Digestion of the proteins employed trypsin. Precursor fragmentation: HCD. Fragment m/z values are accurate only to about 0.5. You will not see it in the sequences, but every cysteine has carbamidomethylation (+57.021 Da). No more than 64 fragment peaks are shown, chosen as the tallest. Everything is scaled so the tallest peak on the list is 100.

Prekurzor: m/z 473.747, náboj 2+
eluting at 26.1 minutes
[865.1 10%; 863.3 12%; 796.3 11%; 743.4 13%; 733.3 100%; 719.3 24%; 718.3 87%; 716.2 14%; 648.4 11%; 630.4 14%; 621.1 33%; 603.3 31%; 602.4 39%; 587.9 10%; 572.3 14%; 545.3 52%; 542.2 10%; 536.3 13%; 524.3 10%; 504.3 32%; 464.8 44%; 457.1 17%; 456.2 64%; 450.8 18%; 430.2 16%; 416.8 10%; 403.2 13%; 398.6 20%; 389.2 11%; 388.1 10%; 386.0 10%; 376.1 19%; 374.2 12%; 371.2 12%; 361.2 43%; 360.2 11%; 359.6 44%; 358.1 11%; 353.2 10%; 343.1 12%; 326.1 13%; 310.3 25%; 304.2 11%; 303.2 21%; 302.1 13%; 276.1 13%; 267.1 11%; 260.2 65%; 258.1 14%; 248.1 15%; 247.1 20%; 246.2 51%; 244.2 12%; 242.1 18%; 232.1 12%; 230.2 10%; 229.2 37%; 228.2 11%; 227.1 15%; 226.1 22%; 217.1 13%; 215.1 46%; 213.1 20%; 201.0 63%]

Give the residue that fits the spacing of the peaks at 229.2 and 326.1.
Here the gap is 96.9, a match for proline (P) with its residue mass of 97.1.

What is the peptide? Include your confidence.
{"VEPPYDVK": 0.98}

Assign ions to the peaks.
{"y6": 718.3, "a2": 201.0, "y2": 246.2, "precursor-H2O^2": 464.8, "y6^2": 359.6, "y3": 361.2, "b2": 229.2, "y5": 621.1, "y6+i": 719.3, "b3": 326.1, "y4": 524.3}

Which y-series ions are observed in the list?
y2, y3, y4, y5 and y6.

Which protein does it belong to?
DNA-binding transcriptional repressor ScoC (hpr, P11065), residues 4 to 11.

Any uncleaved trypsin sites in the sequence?
Zero missed sites.